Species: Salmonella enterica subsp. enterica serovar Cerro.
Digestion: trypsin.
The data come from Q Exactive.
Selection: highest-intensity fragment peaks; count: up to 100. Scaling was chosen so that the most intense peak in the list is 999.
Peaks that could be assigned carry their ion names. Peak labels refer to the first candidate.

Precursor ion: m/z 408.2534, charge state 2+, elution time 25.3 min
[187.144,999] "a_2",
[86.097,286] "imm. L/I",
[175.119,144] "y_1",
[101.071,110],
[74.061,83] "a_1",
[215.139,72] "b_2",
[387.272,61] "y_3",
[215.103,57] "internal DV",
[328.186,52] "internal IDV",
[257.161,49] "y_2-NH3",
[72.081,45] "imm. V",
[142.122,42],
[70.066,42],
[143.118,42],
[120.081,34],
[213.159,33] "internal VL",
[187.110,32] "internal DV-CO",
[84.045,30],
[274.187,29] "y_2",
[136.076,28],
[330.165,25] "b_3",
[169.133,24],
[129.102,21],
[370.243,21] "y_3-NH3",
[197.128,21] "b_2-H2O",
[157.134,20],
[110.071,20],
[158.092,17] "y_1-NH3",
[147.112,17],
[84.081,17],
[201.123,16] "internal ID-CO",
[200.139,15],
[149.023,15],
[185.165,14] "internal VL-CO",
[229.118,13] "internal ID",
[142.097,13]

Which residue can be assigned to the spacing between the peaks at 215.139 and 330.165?
Measured gap 115.026 versus residue mass 115.027: a match to aspartate (D).

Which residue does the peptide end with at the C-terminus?
The residue is arginine (R).

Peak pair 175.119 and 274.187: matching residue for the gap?
The two peaks differ by 99.068; this matches valine (V), residue mass 99.068.

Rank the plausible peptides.
1) TIDVLVR (very likely, 90%)

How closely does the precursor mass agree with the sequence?
The m/z should be 408.2529 in theory, so the error is +1.2 ppm.

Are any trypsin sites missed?
Count: 0.